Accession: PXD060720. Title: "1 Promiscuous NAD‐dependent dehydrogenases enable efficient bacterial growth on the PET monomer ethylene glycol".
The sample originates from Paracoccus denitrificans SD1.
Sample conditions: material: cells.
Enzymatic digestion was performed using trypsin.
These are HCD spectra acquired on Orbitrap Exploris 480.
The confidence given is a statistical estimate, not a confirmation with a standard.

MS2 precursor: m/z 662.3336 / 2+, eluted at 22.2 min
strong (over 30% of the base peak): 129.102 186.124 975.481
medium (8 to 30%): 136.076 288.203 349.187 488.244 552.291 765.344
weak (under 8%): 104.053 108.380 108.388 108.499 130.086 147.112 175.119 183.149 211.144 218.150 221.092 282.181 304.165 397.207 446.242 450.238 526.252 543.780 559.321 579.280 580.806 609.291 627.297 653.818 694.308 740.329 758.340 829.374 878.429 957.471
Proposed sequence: YGKPLADETMAK
Confidence: high, 99%
Modified residues: none
Elemental formula: C58H94N14O19S
Intensity explained: 91%
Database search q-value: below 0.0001
Taxon: Paracoccus denitrificans
Neutral mass: 1322.653 Da
Stretches of unproven order: none
Annotation:
  147.112 y1
  218.150 y2
  450.238 y4
  579.280 y5
  694.308 y6
  765.344 y7
  878.429 y8
  552.291 y10^2
  580.806 y11^2
  221.092 b2
  349.187 b3
  446.242 b4
  559.321 b5
  975.481 b9
  488.244 b9^2
  129.102 y1-H2O
  130.086 y1-NH3
  543.780 y10-NH3^2
  957.471 b9-H2O
  653.818 precursor-NH3^2
  183.149 internal PL-CO
  186.124 internal GK
  211.144 internal PL
  282.181 internal PLA
  397.207 internal PLAD
  526.252 internal PLADE
  627.297 internal PLADET
  104.053 M immonium
  136.076 Y immonium